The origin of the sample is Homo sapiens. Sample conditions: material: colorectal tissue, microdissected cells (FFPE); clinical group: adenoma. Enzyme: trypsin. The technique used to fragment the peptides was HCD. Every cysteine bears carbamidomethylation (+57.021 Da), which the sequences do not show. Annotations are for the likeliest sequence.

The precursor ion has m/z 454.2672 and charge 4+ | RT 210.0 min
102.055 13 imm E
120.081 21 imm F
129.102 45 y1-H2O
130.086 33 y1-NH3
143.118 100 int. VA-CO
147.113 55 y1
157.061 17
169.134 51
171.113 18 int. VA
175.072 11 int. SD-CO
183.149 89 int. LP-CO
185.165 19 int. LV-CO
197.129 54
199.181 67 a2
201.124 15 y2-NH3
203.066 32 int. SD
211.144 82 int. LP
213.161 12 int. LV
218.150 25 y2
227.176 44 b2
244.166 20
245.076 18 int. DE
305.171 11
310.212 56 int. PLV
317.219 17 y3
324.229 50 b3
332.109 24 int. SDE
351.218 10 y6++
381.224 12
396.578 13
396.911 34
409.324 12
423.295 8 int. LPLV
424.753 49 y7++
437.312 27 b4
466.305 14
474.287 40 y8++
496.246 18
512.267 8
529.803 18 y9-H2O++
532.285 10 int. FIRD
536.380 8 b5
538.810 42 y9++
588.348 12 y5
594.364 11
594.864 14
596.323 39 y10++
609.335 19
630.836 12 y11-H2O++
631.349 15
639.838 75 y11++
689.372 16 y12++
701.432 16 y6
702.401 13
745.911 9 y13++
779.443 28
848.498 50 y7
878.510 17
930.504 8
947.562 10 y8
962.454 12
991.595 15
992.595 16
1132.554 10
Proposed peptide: LLPLVSDEVFIRDVAK
Posterior probability: 0.99
PTMs: none | Molecular formula: C84H140N20O24 | Monoisotopic mass: 1813.0349 Da | Error: +2.6 ppm | Bonds covered: 13 of 15 | Taxon: Homo sapiens | Precursor neutral mass: 1813.040 Da